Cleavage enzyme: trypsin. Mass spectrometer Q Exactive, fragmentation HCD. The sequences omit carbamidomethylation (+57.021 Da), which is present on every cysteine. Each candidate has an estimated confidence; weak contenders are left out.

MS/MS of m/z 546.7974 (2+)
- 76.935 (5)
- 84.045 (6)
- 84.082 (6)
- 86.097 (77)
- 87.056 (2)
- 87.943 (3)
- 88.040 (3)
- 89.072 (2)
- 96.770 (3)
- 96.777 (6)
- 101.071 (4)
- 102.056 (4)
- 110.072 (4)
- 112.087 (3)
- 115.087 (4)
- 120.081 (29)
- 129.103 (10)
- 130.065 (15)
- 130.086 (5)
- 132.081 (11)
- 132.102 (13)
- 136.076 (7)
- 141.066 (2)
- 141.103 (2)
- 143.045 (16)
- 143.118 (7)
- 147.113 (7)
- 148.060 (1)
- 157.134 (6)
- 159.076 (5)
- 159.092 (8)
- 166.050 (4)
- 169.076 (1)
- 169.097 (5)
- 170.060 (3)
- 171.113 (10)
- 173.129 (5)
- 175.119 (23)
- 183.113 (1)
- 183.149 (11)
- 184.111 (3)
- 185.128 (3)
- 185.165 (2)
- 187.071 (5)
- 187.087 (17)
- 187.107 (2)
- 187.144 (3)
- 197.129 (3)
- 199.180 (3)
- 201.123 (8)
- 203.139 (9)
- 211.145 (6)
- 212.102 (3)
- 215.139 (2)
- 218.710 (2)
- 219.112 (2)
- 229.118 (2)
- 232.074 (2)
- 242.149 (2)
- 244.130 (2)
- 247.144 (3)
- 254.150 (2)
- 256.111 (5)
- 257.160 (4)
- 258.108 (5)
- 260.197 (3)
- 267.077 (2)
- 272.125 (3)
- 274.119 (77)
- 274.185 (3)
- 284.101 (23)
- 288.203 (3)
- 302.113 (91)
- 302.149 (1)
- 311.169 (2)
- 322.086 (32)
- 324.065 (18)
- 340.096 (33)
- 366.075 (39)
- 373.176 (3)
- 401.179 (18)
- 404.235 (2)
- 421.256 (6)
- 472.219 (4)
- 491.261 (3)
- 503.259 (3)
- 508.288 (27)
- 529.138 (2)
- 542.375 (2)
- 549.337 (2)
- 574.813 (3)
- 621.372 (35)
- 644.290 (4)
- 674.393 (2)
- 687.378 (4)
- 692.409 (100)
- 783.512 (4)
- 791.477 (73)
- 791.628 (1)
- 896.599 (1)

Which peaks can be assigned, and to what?
y1 (175.119), y2 (274.185), y3 (421.256), y4 (508.288), y5 (621.372), y6 (692.409), y7 (791.477), b2 (302.113), b3 (401.179), b4 (472.219), y2-NH3 (257.160), y4-NH3 (491.261), y6-H2O (674.393), b2-H2O (284.101), a1 (88.040), a2 (274.119), int VA-CO (143.118), int AL-CO (157.134), int VA (171.113), int LS-CO (173.129), int LS-H2O (183.113), int AL (185.128), int LS (201.123), int FV (247.144), immonium L/I (86.097), immonium R-NH3 (112.087), immonium F (120.081), immonium W (159.092)

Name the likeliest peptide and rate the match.
1. DWVALSFVR: almost certain, 99%

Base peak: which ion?
Ion y6 is the peak at m/z 692.409: the last 6 residues (ALSFVR), charge 1+.